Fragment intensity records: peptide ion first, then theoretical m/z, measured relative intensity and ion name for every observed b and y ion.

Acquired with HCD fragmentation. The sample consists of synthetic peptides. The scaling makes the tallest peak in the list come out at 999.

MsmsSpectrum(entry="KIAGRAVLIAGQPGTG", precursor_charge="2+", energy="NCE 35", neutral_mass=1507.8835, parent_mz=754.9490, masses=[177.087,234.108,242.186,331.161,405.271,461.813,497.332,525.843,526.346,589.872,597.383,696.452,809.536,922.620,993.657,1050.678,1178.737,1267.712], heights=[150,70,10,999,60,70,60,40,60,60,30,70,170,170,120,250,619,50], assignment=["y2","y3","b2","y4","b8(2+)","b9(2+)","b10(2+)","b11(2+)","b5","b12(2+)","b6","b7","b8","b9","b10","b11","b12","y14"])

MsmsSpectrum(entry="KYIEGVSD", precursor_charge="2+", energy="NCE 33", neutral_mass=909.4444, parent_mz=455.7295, masses=[134.045,221.077,292.166,405.250,534.292,591.314,690.382,777.414], heights=[659,999,40,90,80,210,250,50], assignment=["y1","y2","b2","b3","b4","b5","b6","b7"])

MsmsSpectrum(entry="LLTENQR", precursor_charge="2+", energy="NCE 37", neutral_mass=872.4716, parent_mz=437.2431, masses=[175.119,227.175,303.178,417.220,546.263,647.311,760.395], heights=[270,100,50,320,220,999,220], assignment=["y1","b2","y2","y3","y4","y5","y6"])

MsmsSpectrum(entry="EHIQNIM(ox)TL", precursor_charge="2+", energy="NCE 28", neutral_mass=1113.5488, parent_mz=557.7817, masses=[132.102,233.150,267.109,311.651,368.193,380.193,441.711,492.234,493.269,508.251,622.294,735.371,882.414,983.461], heights=[180,999,370,50,240,430,230,90,20,290,659,979,729,120], assignment=["y1","y2","b2","b5(2+)","b6(2+)","b3","b7(2+)","b8(2+)","y4","b4","b5","y6","b7","b8"])